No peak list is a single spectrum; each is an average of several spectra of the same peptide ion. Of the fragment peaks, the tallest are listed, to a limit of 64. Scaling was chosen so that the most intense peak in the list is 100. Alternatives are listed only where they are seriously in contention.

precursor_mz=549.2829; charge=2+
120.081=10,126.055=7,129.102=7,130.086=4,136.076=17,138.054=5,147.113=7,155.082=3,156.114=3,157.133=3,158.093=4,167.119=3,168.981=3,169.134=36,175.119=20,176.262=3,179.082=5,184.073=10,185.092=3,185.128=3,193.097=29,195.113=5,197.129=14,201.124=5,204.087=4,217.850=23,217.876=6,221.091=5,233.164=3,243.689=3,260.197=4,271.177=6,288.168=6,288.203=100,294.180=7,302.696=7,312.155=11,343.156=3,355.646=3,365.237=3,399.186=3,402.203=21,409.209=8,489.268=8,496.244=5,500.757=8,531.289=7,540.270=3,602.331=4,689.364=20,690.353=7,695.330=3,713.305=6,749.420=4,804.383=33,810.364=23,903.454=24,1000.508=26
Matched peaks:
mz,ion
158.09,y1-NH3
167.12,a2
169.13,int. PV-CO
175.12,y1
195.11,b2
197.13,int. PV
271.18,y2-NH3
288.20,y2
294.18,b3
312.16,int. PVD
399.19,int. PVDS
409.21,b4
496.24,b5
500.76,y9++
531.29,y4
602.33,y5
689.36,y6
695.33,b7
804.38,y7
810.36,b8
903.45,y8
1000.51,y9
Ranking:
1. PPVDSAQDIR 99%
PTMs: none
Molecular formula: C46H76N14O17
Theoretical neutral mass: 1096.5513 Da
Cleavages seen: 9 of 9

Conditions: organism=Escherichia coli. Fragmentation method: HCD.